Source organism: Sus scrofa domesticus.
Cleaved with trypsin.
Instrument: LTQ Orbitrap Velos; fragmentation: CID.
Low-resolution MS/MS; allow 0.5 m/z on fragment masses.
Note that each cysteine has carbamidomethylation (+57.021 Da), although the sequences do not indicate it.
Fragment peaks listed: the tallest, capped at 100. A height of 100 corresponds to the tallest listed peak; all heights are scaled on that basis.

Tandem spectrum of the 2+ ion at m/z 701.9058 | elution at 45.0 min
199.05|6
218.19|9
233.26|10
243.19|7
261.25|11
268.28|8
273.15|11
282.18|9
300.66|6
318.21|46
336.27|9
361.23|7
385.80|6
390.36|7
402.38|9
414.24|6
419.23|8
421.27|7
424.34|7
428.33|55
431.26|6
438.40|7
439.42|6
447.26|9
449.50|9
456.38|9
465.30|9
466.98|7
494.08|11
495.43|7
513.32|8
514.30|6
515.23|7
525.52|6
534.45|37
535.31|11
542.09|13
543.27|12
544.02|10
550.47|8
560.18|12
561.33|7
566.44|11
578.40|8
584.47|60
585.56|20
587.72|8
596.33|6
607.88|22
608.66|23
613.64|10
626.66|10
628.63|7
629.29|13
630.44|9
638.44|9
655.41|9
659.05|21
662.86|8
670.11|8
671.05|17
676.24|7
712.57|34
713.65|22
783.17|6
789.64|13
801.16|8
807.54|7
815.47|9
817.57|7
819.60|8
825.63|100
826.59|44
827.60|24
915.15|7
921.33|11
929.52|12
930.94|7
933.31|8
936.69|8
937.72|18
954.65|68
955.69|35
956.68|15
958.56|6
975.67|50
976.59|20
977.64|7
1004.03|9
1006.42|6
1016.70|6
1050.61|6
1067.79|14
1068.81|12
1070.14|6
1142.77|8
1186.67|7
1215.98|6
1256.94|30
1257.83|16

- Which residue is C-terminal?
  K = lysine.

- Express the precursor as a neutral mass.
  Take the m/z, subtract 1.00728, multiply what remains by 2, and you get 1401.797 Da.

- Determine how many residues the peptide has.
  12 residues in total.

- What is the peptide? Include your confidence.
  #1 STFLEIQRPLAK (near certain, 99%)

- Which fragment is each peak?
  y2 at 218.19, b3-H2O at 318.21, b3 at 336.27, a4 at 421.27, y4 at 428.33, b4-H2O at 431.26, y9²⁺ at 534.45, a5 at 550.47, y5-H2O at 566.44, b5 at 578.40, y5 at 584.47, y5 13C at 585.56, y6 at 712.57, b7 at 819.60, y7 at 825.63, y7 13C at 826.59, y8-H2O at 936.69, y8 at 954.65, y8 13C at 955.69, b8-NH3 at 958.56, b8 at 975.67, b8 13C at 976.59, y9 at 1067.79, y9 13C at 1068.81, b11 at 1256.94, b11 13C at 1257.83